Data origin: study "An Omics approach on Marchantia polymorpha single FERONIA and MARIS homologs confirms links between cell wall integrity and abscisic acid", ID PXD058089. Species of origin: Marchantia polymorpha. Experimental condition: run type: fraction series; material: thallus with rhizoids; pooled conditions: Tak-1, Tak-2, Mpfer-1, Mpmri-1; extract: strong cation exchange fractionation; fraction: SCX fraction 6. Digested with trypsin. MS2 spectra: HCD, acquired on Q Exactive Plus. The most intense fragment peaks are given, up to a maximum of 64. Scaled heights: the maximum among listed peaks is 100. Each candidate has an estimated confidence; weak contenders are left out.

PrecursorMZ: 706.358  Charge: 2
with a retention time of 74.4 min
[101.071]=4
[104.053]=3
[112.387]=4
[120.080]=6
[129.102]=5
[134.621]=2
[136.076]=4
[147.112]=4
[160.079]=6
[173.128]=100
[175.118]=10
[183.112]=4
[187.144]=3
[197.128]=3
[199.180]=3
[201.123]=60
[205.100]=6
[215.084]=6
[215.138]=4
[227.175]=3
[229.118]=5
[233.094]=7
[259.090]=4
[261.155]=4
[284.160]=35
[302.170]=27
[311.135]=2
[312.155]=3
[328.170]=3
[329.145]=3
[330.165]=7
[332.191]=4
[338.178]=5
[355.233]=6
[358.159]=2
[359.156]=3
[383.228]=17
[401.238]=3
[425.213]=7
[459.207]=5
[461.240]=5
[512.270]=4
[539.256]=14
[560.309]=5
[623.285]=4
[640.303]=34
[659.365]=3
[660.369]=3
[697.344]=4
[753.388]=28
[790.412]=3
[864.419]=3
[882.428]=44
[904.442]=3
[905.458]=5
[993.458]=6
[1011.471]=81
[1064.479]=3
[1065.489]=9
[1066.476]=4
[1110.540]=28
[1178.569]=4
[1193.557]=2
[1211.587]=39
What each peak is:
| m/z | ion |
|---|---|
| 175.12 | y1 +R |
| 338.18 | y2 +Y |
| 425.21 | y3 +S |
| 539.26 | y4 +N |
| 640.30 | y5 +T |
| 753.39 | y6 +I |
| 882.43 | y7 +E |
| 1011.47 | y8 +E |
| 1110.54 | y9 +V |
| 1211.59 | y10 +T |
| 201.12 | b2 +SI |
| 302.17 | b3 +T |
| 401.24 | b4 +V |
| 864.42 | y7-H2O |
| 993.46 | y8-H2O |
| 183.11 | b2-H2O |
| 284.16 | b3-H2O |
| 383.23 | b4-H2O |
| 512.27 | b5-H2O |
| 173.13 | a2 |
| 697.34 | parent-H2O^2+ |
| 187.14 | int. IT-CO |
| 197.13 | int. IT-H2O |
| 215.14 | int. IT |
| 229.12 | int. VE |
| 259.09 | int. EE |
| 312.16 | int. TVE-H2O |
| 330.17 | int. TVE |
| 358.16 | int. VEE |
| 459.21 | int. TVEE |
| 136.08 | immonium Y |
Candidate: SITVEEITNSYR - confident
Modifications: none | Chemical formula: C60H98N16O23 | Intensity explained: 81% | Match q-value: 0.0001 | Source protein: CBS domain-containing protein (AXG93_59s1100, A0A176W4Y9) | Organism: Marchantia polymorpha | Measured neutral mass: 1410.701 Da | Order not fixed by the main ion series: S1-I2
Probable second peptide in the scan: MTIC(cam)NMVVEAGGK [z=2] - y1 147.11, b2 233.09, y3 261.16, y4 332.19, y8 790.41, y10 1064.48